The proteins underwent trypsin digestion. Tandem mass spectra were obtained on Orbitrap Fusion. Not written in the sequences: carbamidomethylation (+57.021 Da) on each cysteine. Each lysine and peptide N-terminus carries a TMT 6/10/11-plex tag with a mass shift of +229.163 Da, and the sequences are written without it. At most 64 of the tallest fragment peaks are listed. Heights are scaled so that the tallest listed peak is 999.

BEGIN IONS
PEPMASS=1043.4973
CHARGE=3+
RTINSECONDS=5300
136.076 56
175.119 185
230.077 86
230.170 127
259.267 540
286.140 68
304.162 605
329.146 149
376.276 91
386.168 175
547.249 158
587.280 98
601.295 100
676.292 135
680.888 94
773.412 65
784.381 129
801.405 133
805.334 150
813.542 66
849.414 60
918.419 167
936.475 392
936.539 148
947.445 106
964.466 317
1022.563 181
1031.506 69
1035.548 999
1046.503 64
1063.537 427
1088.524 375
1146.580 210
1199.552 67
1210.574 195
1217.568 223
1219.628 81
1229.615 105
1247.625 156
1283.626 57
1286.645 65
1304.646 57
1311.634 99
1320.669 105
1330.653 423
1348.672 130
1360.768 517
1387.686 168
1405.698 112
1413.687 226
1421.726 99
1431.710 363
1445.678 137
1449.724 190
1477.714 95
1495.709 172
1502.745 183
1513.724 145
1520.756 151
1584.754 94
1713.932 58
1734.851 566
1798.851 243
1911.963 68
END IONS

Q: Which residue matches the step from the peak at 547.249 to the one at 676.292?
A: A residue mass of 129.043, that of glutamate (E), matches the observed gap of 129.043.

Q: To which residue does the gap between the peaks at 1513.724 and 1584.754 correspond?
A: Observed difference: 71.030. Matching residue: alanine (A). Residue mass: 71.037.

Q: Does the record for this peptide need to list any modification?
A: Yes. On the peptide: oxidation on M8.

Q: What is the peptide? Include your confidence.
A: DREGNYVM[Oxidation]TTTAVDIEGLLEEAGDER (confident, 99%)

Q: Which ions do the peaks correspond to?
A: 175.119 is y1, 304.162 is y2, 547.249 is y5, 676.292 is y6, 805.334 is y7, 918.419 is y8, 1031.506 is y9, 1088.524 is y10, 1217.568 is y11, 1330.653 is y12, 1445.678 is y13, 801.405 is b5, 964.466 is b6, 1063.537 is b7, 1210.574 is b8, 1311.634 is b9, 1513.724 is b11, 1584.754 is b12, 1798.851 is b14, 1199.552 is y11-H2O, 784.381 is b5-NH3, 947.445 is b6-NH3, 1146.580 is b8-CH4SO, 1247.625 is b9-CH4SO, 1348.672 is b10-CH4SO, 1449.724 is b11-CH4SO, 1495.709 is b11-H2O, 1520.756 is b12-CH4SO, 1734.851 is b14-CH4SO, 773.412 is a5, 936.475 is a6, 1035.548 is a7, 1283.626 is a9, 286.140 is AVD internal, 136.076 is imm. Y, 230.170 is whole tag

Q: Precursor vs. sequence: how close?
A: The m/z should be 1043.5012 in theory, so the error is -3.8 ppm.

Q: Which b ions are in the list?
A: b5, b6, b7, b8, b9, b11, b12 and b14.

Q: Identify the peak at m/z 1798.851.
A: At m/z 1798.851 the ion is b14, which denotes the first 14 residues (DREGNYVMTTTAVD), charge 1+.

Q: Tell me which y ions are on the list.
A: y1, y2, y5, y6, y7, y8, y9, y10, y11, y12 and y13.